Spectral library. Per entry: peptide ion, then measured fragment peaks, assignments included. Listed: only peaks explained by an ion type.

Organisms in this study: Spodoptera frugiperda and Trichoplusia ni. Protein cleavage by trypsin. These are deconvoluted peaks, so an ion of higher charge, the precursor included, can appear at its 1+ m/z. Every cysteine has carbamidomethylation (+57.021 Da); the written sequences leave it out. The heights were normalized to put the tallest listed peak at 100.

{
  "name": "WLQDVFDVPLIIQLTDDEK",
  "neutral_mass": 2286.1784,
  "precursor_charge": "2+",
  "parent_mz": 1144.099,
  "mass_to_charge": [1645.876, 1383.771, 1284.705, 1074.576, 961.485, 848.400, 831.382, 830.398, 720.342, 678.457, 607.260, 589.248, 565.373, 543.258, 526.231, 506.208, 477.197, 437.313, 428.232, 391.183, 362.172, 357.177, 355.235, 343.161, 324.228, 312.154, 300.171, 276.157, 272.175, 258.146, 244.094, 242.149, 215.103, 211.144, 183.150, 159.092, 147.113, 129.103, 120.081],
  "intensity": [26, 11, 100, 4, 33, 19, 26, 4, 30, 7, 23, 4, 13, 27, 18, 5, 5, 13, 6, 7, 12, 21, 12, 30, 26, 4, 38, 6, 53, 12, 31, 19, 7, 23, 6, 39, 10, 4, 24],
  "assignment": ["y14", "y12", "y11", "y9", "y8", "y7", "y7-NH3", "y7-H2O", "y6", "int. PLIIQL", "y5", "y5-H2O", "int. PLIIQ", "b4", "b4-NH3", "y4", "int. DVFD", "int. PLII", "b3", "y3", "int. DVF", "int. LQD", "int. IIQ", "int. QDV", "int. PLI", "int. DVP", "b2", "y2", "a2", "y2-H2O", "int. QD", "int. LQ", "int. DV", "int. PL", "int. PL-CO", "immonium W", "y1", "y1-H2O", "immonium F"]
}
Probability correct: 0.99